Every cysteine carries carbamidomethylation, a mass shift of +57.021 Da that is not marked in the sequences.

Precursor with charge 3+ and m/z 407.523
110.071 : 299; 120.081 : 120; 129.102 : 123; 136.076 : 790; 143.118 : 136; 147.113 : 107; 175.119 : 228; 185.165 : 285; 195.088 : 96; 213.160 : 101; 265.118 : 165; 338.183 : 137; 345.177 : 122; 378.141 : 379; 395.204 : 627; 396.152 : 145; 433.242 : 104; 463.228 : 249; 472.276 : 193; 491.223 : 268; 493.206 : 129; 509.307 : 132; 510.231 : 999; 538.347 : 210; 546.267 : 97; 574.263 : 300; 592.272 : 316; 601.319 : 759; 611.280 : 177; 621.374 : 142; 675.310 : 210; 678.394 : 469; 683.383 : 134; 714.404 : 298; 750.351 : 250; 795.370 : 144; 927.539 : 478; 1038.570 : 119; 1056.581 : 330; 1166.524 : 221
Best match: EEHLTTN[Deamidated]GYR [99%]
Elemental formula: C51H77N15O20 | Theoretical neutral mass: 1219.5469 Da | Explained intensity: 42% | Backbone bonds with an ion: 6 of 9 | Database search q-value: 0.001 | Source protein: Sortilin (SORT1, Q99523) | Location: 707-716 | Species: Homo sapiens | Measured neutral mass: 1219.547 Da | Stretches of unproven order: E1-H3, L4-T5
Peaks accounted for: 175.119 (y1 +R) | 338.183 (y2 +Y) | 395.204 (y3 +G) | 510.231 (y4 +N[Deamidated]) | 611.280 (y5 +T) | 396.152 (b3 +EEH) | 493.206 (y4-NH3) | 378.141 (b3-H2O) | 491.223 (b4-H2O) | 592.272 (b5-H2O) | 110.071 (immonium H) | 136.076 (immonium Y)

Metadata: Derived from Homo sapiens. The digest was prepared with trypsin. The instrument used was Orbitrap Fusion Lumos. Multiply charged fragments may be listed at their singly charged m/z, since the data were charge-deconvoluted.